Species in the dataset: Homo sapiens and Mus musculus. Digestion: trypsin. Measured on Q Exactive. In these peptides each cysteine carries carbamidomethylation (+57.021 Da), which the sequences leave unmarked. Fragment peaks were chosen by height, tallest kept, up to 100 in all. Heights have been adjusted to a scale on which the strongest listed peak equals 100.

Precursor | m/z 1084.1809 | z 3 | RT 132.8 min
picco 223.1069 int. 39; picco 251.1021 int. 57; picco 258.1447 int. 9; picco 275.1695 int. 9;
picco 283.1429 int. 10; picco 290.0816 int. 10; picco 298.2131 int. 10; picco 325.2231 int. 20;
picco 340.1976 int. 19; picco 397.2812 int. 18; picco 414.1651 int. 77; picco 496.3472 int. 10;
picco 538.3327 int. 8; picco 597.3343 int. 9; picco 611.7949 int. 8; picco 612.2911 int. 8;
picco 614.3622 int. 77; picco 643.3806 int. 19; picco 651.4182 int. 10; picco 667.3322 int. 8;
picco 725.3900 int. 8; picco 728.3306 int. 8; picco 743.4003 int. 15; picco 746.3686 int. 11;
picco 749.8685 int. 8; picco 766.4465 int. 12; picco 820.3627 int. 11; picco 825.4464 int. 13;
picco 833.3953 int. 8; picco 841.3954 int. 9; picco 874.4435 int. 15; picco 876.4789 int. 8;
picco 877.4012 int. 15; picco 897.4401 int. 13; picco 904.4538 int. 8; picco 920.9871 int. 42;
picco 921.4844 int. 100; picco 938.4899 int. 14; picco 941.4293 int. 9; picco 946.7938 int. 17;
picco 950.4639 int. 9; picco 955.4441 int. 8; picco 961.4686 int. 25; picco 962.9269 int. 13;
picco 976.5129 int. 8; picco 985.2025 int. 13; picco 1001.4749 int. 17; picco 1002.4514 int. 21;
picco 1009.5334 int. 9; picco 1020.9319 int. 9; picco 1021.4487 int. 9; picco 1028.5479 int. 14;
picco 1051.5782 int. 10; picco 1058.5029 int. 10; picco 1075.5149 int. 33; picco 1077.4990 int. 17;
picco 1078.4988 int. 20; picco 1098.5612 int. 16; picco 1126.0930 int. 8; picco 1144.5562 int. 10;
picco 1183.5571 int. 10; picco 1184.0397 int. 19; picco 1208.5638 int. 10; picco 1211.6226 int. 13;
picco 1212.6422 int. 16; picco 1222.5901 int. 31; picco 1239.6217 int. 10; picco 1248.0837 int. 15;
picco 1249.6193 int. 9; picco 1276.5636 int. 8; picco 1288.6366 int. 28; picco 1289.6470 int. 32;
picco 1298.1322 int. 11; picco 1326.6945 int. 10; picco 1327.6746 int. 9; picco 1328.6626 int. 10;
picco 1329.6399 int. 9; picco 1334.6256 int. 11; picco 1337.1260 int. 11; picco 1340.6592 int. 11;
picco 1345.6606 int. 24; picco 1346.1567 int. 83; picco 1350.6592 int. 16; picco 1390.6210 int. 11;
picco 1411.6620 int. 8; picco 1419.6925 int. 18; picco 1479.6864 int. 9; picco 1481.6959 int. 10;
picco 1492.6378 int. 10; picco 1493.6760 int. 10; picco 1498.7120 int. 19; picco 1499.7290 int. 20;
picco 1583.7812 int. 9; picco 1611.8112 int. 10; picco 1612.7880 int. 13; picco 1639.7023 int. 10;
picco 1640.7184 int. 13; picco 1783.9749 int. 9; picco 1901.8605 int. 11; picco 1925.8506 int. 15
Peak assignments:
mz,ion
275.1695,y2 +QK
614.3622,y5 +PNK
743.4003,y6 +E
874.4435,y7 +M
961.4686,y8 +S
1075.5149,y9 +N
1222.5901,y10 +F
611.7949,y10++
1350.6592,y11 +Q
1479.6864,y12 +E
1639.7023,y13 +C
820.3627,y13++
962.9269,y16++ +GDL
1183.5571,y20++
1345.6606,y23++ +PVK
251.1021,b2 +SY
414.1651,b3 +Y
1098.5612,b9
1211.6226,b10 +I
1326.6945,b11 +D
1498.7120,b13 +GD
749.8685,b13++
1611.8112,b14 +L
258.1447,y2-NH3
597.3343,y5-NH3
725.3900,y6-H2O
1058.5029,y9-NH3
1337.1260,y23-NH3++
1481.6959,b13-NH3
877.4012,b15-H2O++
223.1069,a2
1078.4988,prec-NH3+++
325.2231,internal PVK
340.1976,internal PNK
538.3327,internal PVKNV
651.4182,internal PVKNVI
612.2911,y10++ isotope
1640.7184,y13 isotope
Interpretation: SYYFPVKNVIDGDLCEQFNSMEPNKQK
Match probability: 0.99
Also possible: n/a
Calculated monoisotopic mass: 3249.5111 Da | Precursor mass error: +3.0 ppm | Matched intensity: 43% | Measured neutral mass: 3249.521 Da | Order taken from the database: S1-Y2, P5-K7, N8-V9, G12-D13, P23-K25, Q26-K27